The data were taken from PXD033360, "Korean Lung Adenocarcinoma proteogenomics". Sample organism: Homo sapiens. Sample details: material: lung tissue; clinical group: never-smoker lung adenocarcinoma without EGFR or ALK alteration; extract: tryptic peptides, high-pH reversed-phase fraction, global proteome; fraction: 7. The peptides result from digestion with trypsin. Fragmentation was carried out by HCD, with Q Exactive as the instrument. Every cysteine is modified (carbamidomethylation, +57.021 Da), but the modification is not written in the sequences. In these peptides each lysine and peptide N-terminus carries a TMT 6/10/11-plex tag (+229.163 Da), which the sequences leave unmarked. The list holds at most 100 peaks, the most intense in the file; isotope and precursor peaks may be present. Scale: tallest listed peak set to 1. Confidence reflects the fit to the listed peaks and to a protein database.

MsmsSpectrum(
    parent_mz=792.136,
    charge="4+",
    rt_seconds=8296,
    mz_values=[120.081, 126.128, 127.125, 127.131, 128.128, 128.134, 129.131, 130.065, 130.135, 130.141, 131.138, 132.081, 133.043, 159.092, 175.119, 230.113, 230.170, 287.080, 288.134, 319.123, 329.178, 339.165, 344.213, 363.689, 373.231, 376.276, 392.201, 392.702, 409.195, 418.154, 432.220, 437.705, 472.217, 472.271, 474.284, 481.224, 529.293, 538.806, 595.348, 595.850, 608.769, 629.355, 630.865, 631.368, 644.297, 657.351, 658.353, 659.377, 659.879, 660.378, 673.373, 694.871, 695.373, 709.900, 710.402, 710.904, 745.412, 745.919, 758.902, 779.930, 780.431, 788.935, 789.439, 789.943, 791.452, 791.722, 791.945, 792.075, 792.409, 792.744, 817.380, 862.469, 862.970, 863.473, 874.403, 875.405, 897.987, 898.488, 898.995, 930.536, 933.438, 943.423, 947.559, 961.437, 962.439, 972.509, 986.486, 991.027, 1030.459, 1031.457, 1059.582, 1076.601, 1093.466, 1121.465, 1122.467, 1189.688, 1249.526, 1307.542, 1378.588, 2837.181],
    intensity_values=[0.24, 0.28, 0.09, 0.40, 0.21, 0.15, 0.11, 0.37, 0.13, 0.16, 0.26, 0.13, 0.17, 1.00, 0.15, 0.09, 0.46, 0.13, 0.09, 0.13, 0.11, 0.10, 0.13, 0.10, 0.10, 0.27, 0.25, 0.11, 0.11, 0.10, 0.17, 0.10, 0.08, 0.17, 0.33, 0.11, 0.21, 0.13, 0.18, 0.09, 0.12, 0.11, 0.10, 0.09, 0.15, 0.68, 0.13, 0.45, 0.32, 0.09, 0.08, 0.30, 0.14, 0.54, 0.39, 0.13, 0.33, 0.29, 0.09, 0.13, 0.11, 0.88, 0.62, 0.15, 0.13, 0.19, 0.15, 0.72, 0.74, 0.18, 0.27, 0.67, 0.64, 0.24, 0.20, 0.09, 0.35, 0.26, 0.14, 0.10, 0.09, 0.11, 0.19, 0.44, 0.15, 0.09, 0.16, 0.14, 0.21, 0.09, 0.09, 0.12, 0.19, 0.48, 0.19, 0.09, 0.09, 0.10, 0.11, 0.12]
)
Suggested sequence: NQGQCGSCWAFSATGALEGQM(+15.99)FRK
Chance of being right: 0.90
Alternatives: none in contention
Modifications: oxidation on M21 | Molecular formula: C129[13C]8H211N37[15N]2O41S3 | Calculated monoisotopic mass: 3164.4996 Da | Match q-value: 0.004 | Protein: Procathepsin L (CTSL, P07711) | Taxon: Homo sapiens | Residues the ladder does not order: F11-R23
Peaks accounted for: y1 +K at 376.276; b1 +N at 344.213; b2 +Q at 472.271; b3 +G at 529.293; b4 +Q at 657.351; b5 +C at 817.380; b6 +G at 874.403; b7 +S at 961.437; b8 +C at 1121.465; b9 +W at 1307.542; b10 +A at 1378.588; y6-CH4SO at 947.559; y7-CH4SO at 1076.601; y8-CH4SO at 1189.688; b7-H2O at 943.423; a4 at 629.355; a7 at 933.438; a8 at 1093.466; int(ATG) at 230.113; int(CWA) at 418.154; imm F at 120.081; imm C(cam) at 133.043; imm W at 159.092; whole tag at 230.170; reporter at 126.128; reporter at 127.125; reporter at 127.131; reporter at 128.128; reporter at 128.134; reporter at 129.131; reporter at 130.135; reporter at 130.141; reporter at 131.138; b4 M+1 at 658.353; b6 M+1 at 875.405; b7 M+1 at 962.439; b8 M+1 at 1122.467